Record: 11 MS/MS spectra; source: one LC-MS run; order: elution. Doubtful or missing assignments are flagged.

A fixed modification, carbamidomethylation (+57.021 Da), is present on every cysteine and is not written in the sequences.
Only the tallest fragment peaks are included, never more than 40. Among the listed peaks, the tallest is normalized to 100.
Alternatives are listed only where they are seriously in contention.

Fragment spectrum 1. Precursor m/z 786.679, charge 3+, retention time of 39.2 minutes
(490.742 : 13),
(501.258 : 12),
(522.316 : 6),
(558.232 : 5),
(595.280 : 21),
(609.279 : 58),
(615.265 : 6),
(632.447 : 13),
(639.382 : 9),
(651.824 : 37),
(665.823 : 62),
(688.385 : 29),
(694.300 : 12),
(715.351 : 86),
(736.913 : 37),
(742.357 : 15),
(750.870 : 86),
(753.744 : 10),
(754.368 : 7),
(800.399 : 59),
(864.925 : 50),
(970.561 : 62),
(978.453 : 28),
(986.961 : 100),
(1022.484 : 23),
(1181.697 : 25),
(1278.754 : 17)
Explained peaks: b6 at 558.232; b12^2+ at 609.279; b13^2+ at 665.823; b14^2+ at 715.351; b15^2+ at 750.870; b16^2+ at 800.399; b17^2+ at 864.925; b19^2+ at 986.961; b20^2+ at 1022.484; b15-NH3^2+ at 742.357; b19-NH3^2+ at 978.453
First choice: CGSGPVHISGQHLVAVEEDAES(+79.97) - 90%
Modified residues: phosphorylation on S22
From protein: Nucleophosmin (NPM1, P06748)
Precursor neutral mass: 2357.015 Da
Order taken from the database: C1-V6, H7-H12, E18-D19, E21-S22

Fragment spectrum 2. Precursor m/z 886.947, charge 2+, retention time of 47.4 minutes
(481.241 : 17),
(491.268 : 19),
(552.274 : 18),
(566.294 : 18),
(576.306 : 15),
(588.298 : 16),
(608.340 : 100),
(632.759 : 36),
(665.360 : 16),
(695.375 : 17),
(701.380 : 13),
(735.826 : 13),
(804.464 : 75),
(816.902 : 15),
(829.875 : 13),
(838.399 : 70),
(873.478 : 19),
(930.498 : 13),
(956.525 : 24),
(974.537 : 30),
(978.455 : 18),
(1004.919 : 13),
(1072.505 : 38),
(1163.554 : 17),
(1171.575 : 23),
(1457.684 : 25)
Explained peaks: y6 at 608.340; y8 at 804.464; y10 at 1072.505; y11 at 1171.575; b7 at 701.380; y9-H3PO4 at 873.478; y10-H3PO4 at 974.537
First choice: LTTTGQVTS(+79.97)PVKGASFV - 90%
Modified residues: phosphorylation on S9
From protein: DNA ligase 3 (LIG3, P49916)
Precursor neutral mass: 1771.879 Da
Order taken from the database: L1-Q6, T8-S9, P10-V11, K12-V17

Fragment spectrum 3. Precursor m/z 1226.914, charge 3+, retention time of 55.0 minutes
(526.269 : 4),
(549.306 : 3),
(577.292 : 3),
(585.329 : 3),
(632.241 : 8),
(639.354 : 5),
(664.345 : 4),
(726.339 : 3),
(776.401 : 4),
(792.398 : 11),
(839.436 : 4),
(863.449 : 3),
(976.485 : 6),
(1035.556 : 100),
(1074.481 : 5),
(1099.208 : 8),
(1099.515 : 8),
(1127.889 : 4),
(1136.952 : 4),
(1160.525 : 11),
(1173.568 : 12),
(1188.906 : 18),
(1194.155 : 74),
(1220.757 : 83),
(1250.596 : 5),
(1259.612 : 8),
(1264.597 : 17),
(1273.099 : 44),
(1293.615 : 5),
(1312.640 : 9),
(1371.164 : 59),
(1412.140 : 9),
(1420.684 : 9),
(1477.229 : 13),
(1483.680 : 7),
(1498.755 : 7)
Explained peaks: y5 at 585.329; y9 at 1035.556; b7 at 726.339; b8 at 839.436; b9 at 976.485; y14-H3PO4^2+ at 792.398; y21-H2O^2+ at 1250.596; y24-H3PO4^2+ at 1371.164; b6-H2O at 577.292; b23-H3PO4^2+ at 1273.099; PSPLM internal at 526.269; PSPLMI internal at 639.354
First choice: EAPSPLMIHSPQMSQFQSLTHQS(+79.97)PPQQNVQPK picked at isotope +1 - 45% or EAPSPLMIHS(+79.97)PQMSQFQSLTHQSPPQQNVQPK picked at isotope +1 - 10%
These differ only in where the modification sits.
Precursor neutral mass: 3677.720 Da (M+1 peak)

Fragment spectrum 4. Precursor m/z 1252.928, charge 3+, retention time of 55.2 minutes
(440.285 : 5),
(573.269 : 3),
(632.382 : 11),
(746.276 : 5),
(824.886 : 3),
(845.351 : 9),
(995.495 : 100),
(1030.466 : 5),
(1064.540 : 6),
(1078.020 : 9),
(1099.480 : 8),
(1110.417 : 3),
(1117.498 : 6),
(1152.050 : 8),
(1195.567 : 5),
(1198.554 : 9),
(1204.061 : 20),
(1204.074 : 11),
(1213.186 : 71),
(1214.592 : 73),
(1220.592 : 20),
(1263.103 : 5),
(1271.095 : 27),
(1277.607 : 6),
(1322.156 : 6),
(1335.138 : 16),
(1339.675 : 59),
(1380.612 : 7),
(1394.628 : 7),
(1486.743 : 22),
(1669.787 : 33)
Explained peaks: y4 at 440.285; y12 at 1339.675; y13 at 1486.743; y18^2+ at 995.495; y23^2+ at 1271.095; b7 at 746.276; b8 at 845.351; b10 at 1030.466; b11 at 1117.498; b11-H2O at 1099.480; b12-H2O at 1198.554; b17-H3PO4 at 1669.787
First choice: SDLEADDVKGSVPLSSS(+79.97)PPATHFPDETEITNPVPK - 70% or SDLEADDVKGSVPLS(+79.97)SSPPATHFPDETEITNPVPK - 10% or SDLEADDVKGSVPLSS(+79.97)SPPATHFPDETEITNPVPK - 10%
These differ only in where the modification sits.
From protein: DNA topoisomerase 2-alpha (TOP2A, P11388)
Precursor neutral mass: 3755.762 Da

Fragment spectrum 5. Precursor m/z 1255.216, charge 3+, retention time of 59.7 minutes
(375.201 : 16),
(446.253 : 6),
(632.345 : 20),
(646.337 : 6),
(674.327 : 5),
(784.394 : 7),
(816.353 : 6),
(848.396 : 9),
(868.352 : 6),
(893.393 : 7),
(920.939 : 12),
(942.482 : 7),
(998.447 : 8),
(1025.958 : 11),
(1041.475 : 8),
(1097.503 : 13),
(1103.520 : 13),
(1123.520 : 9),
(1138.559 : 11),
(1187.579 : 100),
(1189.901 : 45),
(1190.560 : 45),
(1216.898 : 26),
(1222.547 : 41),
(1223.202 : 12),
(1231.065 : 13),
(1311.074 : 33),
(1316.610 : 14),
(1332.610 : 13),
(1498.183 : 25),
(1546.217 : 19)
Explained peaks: y4 at 446.253; y6 at 646.337; y8 at 848.396; y11 at 1187.579; y12 at 1316.610; y21^2+ at 1222.547; b3 at 375.201; y23-NH3^2+ at 1311.074
First choice: FLNAEGS(+79.97)GGIVGHDEISRCSLS(+79.97)EPLESDEADLAK picked at isotope +1 - 10% or FLNAEGSGGIVGHDEISRCS(+79.97)LS(+79.97)EPLESDEADLAK picked at isotope +1 - 10% or FLNAEGSGGIVGHDEIS(+79.97)RCSLS(+79.97)EPLESDEADLAK picked at isotope +1 - 10% or FLNAEGS(+79.97)GGIVGHDEISRCS(+79.97)LSEPLESDEADLAK picked at isotope +1 - 10%
These differ only in where the modification sits.
Precursor neutral mass: 3762.626 Da (M+1 peak)

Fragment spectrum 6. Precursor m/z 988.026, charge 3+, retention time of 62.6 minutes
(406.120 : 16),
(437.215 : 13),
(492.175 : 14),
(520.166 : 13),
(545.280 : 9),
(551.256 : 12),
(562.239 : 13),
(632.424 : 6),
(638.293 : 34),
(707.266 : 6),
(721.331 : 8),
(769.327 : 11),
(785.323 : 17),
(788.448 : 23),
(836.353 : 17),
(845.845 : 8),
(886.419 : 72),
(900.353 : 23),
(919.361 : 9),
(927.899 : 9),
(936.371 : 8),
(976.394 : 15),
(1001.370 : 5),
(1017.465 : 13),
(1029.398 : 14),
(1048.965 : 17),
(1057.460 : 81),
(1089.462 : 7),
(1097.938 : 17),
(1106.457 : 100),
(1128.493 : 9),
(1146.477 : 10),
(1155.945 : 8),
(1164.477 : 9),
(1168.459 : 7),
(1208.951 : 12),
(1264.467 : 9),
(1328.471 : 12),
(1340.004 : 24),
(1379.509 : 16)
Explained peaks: y3 at 437.215; y4 at 551.256; y5 at 638.293; y6 at 785.323; y7 at 900.353; y8 at 1029.398; y6-CH4SO at 721.331; y7-CH4SO at 836.353; y11-H3PO4 at 1328.471; y16-H3PO4^2+ at 1001.370; y21-H2O^2+ at 1379.509; b9-NH3 at 1089.462; FNNW internal at 562.239
First choice: SVDFNNWKDWEDDS(+79.97)DEDM(+15.99)SNFDR - 90%
Modified residues: phosphorylation on S14 and oxidation on M18
From protein: Prostaglandin E synthase 3 (PTGES3, Q15185)
Precursor neutral mass: 2961.056 Da
Order taken from the database: S1-D15, F21-R23

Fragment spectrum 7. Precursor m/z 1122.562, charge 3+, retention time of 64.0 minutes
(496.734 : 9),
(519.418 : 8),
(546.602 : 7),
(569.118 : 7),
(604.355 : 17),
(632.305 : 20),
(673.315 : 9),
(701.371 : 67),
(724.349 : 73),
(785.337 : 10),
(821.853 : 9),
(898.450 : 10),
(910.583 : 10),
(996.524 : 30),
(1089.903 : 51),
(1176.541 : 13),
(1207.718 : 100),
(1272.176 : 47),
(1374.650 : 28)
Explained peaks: y9 at 910.583; y12 at 1207.718; y12^2+ at 604.355; y20^2+ at 996.524; y25^2+ at 1272.176; b6-H3PO4 at 724.349
First choice: WQRPSS(+79.97)PPPFLPAASEEAEPAEGLRVPGLAK picked at isotope +1 - 55%
Precursor neutral mass: 3364.664 Da (M+1 peak)

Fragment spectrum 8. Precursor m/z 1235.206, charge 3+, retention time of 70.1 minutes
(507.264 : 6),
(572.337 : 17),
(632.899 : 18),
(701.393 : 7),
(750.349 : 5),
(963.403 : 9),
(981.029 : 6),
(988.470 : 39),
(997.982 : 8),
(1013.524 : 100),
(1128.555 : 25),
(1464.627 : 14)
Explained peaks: y6 at 572.337; y7 at 701.393; y10 at 1013.524; y10^2+ at 507.264; y11 at 1128.555; b13 at 1464.627
First choice: EVDPS(+79.97)TGELQSLQM(+15.99)PESEGPSS(+79.97)LDPSQEGPTGLK picked at isotope +1 - 10% or EVDPSTGELQS(+79.97)LQM(+15.99)PESEGPSS(+79.97)LDPSQEGPTGLK picked at isotope +1 - 10% or EVDPS(+79.97)TGELQSLQM(+15.99)PESEGPS(+79.97)SLDPSQEGPTGLK picked at isotope +1 - 5% or EVDPSTGELQS(+79.97)LQM(+15.99)PESEGPS(+79.97)SLDPSQEGPTGLK picked at isotope +1 - 5%
These differ only in where the modification sits.
Precursor neutral mass: 3702.596 Da (M+1 peak)

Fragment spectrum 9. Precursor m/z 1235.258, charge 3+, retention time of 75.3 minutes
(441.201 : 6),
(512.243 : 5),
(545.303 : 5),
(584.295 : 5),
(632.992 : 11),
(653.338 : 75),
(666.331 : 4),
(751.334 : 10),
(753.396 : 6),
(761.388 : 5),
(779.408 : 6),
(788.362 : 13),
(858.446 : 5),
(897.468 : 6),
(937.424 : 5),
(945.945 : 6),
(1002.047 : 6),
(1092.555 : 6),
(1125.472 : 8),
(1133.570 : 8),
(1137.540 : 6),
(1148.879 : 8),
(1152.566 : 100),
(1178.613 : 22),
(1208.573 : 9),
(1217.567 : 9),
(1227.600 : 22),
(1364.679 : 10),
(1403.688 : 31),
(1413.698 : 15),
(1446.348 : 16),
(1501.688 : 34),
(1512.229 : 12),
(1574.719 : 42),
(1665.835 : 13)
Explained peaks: y5 at 653.338; y10 at 1152.566; y13 at 1501.688; y13^2+ at 751.334; b6 at 666.331; b7 at 779.408; b17^2+ at 945.945; y13-H3PO4 at 1403.688; y23-H3PO4^2+ at 1227.600; y26-H3PO4^2+ at 1413.698; b4-NH3 at 441.201; b5-NH3 at 512.243; b7-H2O at 761.388; b10-H2O at 1133.570; b17-NH3^2+ at 937.424; b19-H3PO4^2+ at 1002.047; b20-H2O^2+ at 1092.555
First choice: ESQLAHIKDEPPPLS(+79.97)PAPLTPAT(+79.97)PSSLDPFFSR picked at isotope +1 - 70% or ESQLAHIKDEPPPLSPAPLT(+79.97)PAT(+79.97)PSSLDPFFSR picked at isotope +1 - 15%
These differ only in where the modification sits.
From protein: E3 ubiquitin-protein ligase HUWE1 (HUWE1, Q7Z6Z7)
Precursor neutral mass: 3702.752 Da (M+1 peak)

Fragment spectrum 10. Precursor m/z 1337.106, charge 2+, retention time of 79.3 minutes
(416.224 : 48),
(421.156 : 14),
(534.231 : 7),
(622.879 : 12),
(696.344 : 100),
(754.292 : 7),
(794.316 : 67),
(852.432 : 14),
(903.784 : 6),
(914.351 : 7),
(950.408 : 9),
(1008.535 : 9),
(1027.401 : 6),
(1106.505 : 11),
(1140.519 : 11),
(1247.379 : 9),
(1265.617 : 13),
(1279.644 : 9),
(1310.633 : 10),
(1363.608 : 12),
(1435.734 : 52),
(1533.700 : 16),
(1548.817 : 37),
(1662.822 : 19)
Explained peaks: y4 at 416.224; y8 at 794.316; y10 at 950.408; y12 at 1106.505; y14 at 1363.608; y16 at 1533.700; b7 at 754.292; b8 at 914.351; b9 at 1027.401; b10 at 1140.519; b12 at 1310.633; y8-H3PO4 at 696.344; y10-H3PO4 at 852.432; y12-H3PO4 at 1008.535; y14-H3PO4 at 1265.617; y16-H3PO4 at 1435.734; y17-H3PO4 at 1548.817; PYC internal at 421.156
First choice: SGFSDPYCLLGIEQGVGVPGGS(+79.97)PGSR - 90%
Modified residues: phosphorylation on S22
From protein: Protein unc-13 homolog D (UNC13D, Q70J99)
Precursor neutral mass: 2672.197 Da
Order taken from the database: S1-Y7, G11-I12, E13-Q14, G15-V16, G17-V18, P19-S22, P23-R26

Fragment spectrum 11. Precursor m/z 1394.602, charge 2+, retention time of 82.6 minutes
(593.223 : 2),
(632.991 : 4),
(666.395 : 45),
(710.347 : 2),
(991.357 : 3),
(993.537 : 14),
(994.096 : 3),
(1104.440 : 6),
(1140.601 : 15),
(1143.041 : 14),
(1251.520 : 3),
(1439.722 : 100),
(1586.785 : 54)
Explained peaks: y6 at 666.395; y9 at 993.537; y10 at 1140.601; y13 at 1439.722; y14 at 1586.785; b5 at 593.223; b9-H3PO4 at 991.357; b10-H3PO4 at 1104.440; b11-H3PO4 at 1251.520
First choice: SFDQDS(+79.97)DVDIFPSDFPTEPPSLPR - 85%
Modified residues: phosphorylation on S6
From protein: DNA topoisomerase 2-beta (TOP2B, Q02880)
Precursor neutral mass: 2787.189 Da
Order taken from the database: S1-D5, S6-I10, P12-D14, P16-E18, P19-R24

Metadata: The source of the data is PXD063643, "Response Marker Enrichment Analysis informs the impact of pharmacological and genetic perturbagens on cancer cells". The origin of the sample is Homo sapiens. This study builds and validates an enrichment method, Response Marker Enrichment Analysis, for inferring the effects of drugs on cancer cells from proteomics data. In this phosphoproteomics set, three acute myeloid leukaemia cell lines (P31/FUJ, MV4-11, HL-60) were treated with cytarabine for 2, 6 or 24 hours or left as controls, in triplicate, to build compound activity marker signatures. Sample conditions: strain: HL-60; material: acute myeloid leukaemia cell line cells; health: acute myeloid leukaemia; extract: phosphopeptide enrichment (TiO2). Digested with trypsin. MS instrument: Q Exactive.